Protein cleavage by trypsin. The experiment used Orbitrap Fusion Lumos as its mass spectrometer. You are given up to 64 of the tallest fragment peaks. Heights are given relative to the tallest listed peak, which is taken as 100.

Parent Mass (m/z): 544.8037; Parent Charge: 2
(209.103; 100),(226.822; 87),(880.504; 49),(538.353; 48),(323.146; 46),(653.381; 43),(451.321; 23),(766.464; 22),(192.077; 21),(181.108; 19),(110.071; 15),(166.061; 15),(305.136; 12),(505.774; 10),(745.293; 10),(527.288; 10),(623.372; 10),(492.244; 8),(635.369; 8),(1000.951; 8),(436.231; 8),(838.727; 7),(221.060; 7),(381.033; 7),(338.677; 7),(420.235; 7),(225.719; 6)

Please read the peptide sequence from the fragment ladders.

Since the precursor at m/z 544.8037 has charge 2+, its neutral mass is 1087.593 Da.

y ladder (C-terminus first), start = water + proton (19.018):
y1 451.321: +432.303 = K(+304.21)
y2 538.353: +87.032 = S
y3 653.381: +115.028 = D
y4 766.464: +113.083 = L/I
y5 880.504: +114.040 = N
MH+ minus the last y ion: 208.10 = a gap that may be A + H (this step gives no order)

b ladder as read from the N-terminus, with a proton (1.007) as the base:
b2 209.103: +208.096 = a gap that may be A + H (this step gives no order)
b3 323.146: +114.043 = N
b4 436.231: +113.085 = L/I
What remains between the final b ion and the whole peptide (MH+, less water)? 634.36 = a gap (residues unknown)

From these steps alone: <gap 208.096>NLDSK(tmtpro). Leu and Ile weigh the same, so both are written L.

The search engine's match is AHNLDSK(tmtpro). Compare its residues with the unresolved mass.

The gap of 208.096 is AH, calculated 208.096.
Peptide mass: 1087.595 Da (calculated).

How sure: 99%
Peak assignments:
| m/z | ion |
|---|---|
| 110.071 | immonium H |
| 181.108 | a2 |
| 209.103 | b2 |
| 305.136 | b3-H2O |
| 323.146 | b3 |
| 436.231 | b4 |
| 451.321 | y1 |
| 538.353 | y2 |
| 635.369 | y3-H2O |
| 653.381 | y3 |
| 766.464 | y4 |
| 880.504 | y5 |